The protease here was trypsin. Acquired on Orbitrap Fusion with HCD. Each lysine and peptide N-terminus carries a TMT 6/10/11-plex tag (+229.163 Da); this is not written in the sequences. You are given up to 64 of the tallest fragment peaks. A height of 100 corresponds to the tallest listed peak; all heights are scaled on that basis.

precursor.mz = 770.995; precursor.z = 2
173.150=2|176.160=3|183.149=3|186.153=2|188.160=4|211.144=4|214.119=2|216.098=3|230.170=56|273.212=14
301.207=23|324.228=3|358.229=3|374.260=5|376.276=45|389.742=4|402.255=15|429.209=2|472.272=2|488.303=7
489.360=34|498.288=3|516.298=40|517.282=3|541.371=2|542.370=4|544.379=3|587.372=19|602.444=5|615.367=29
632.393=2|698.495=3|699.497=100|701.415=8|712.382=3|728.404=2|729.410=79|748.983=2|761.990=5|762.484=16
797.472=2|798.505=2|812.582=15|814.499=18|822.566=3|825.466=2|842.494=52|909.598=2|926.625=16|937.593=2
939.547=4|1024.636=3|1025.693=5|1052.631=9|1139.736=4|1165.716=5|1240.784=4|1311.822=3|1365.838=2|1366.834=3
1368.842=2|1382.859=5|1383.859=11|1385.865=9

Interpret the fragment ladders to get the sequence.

A neutral mass of 1539.975 Da follows from the precursor at m/z 770.995 with charge 2+.

y ladder, read from the C-terminal end, beginning with water plus a proton (19.018):
y1 376.276: +357.258 = K(+229.16)
y2 489.360: +113.084 = L/I
y3 602.444: +113.084 = L/I
y4 699.497: +97.053 = P
y5 812.582: +113.085 = L/I
y6 926.625: +114.043 = N
y7 1025.693: +99.068 = V
y8 1139.736: +114.043 = N
y9 1240.784: +101.048 = T
Mass difference, last y ion to MH+: 300.20 = A with the terminal +229.16

b ions read from the N-terminal end; the starting point is a proton (1.007):
b1 301.207: +300.200 = A with the terminal +229.16
b2 402.255: +101.048 = T
b3 516.298: +114.043 = N
b4 615.367: +99.069 = V
b5 729.410: +114.043 = N
b6 842.494: +113.084 = L/I
b7 939.547: +97.053 = P
b8 1052.631: +113.084 = L/I
b9 1165.716: +113.085 = L/I
Subtract the last b ion from the whole peptide (MH+, less water): 357.26 = K(+229.16)

The spectrum is assigned to ATNVNLPILK, calculated mass 1539.975 Da. The masses do not tell L from I, so that choice is not read from the ladders.

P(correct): 99%
What each peak is:
m/z 699.497: y(4)
m/z 729.410: b(5)
m/z 230.170: whole tag
m/z 842.494: b(6)
m/z 376.276: y(1)
m/z 516.298: b(3)
m/z 489.360: y(2)
m/z 615.367: b(4)
m/z 301.207: b(1)
m/z 587.372: a(4)
m/z 814.499: a(6)
m/z 926.625: y(6)
m/z 762.484: prec-NH3 2+
m/z 402.255: b(2)
m/z 812.582: y(5)
m/z 273.212: a(1)
m/z 1052.631: b(8)
m/z 701.415: a(5)
m/z 488.303: a(3)
m/z 1165.716: b(9)
m/z 1025.693: y(7)
m/z 602.444: y(3)
m/z 374.260: a(2)
m/z 761.990: prec-H2O 2+
m/z 211.144: int(LP)
m/z 1240.784: y(9)
m/z 939.547: b(7)
m/z 1139.736: y(8)
m/z 183.149: int(LP-CO)
m/z 324.228: int(LPI)
m/z 712.382: b(5)-NH3
m/z 216.098: int(TN)
m/z 1024.636: a(8)
m/z 498.288: b(3)-H2O
m/z 825.466: b(6)-NH3
m/z 909.598: y(6)-NH3
m/z 214.119: int(NV)
m/z 429.209: int(TNVN)